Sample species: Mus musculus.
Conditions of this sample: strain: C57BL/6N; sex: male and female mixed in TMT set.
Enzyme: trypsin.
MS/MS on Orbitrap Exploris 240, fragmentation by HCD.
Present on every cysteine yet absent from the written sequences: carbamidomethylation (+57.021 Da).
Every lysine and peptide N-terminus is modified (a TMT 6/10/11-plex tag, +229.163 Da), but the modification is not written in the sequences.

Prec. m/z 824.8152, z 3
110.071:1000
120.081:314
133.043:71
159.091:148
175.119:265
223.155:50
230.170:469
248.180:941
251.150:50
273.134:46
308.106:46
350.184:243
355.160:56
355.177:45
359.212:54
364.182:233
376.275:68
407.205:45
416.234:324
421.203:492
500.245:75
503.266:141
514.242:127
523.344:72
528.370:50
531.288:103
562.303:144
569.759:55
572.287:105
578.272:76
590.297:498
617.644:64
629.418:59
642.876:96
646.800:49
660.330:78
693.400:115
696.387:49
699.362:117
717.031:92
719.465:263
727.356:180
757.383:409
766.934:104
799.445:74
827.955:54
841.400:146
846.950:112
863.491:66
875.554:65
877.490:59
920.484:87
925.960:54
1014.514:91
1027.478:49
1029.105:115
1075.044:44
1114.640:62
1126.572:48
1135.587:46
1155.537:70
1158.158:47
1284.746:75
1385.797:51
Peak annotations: 230.170 cleaved tag; 416.234 b2; 120.081 Imm-F; 719.465 y4; 1029.105 y15++; 799.445 b11++; 523.344 y2; 376.275 y1; 875.554 y6; 877.490 b13++; 827.955 b12++
Matches:
- ADPLGLEAEKDGVPVFK, 0.90
Modifications: only the fixed ones
Monoisotopic mass: 2471.4244 Da
Explained intensity: 20%
Cleavages seen: 6 of 16
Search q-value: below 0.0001
Order not shown by the fragments: A1-D2, P3-D11, P14-V15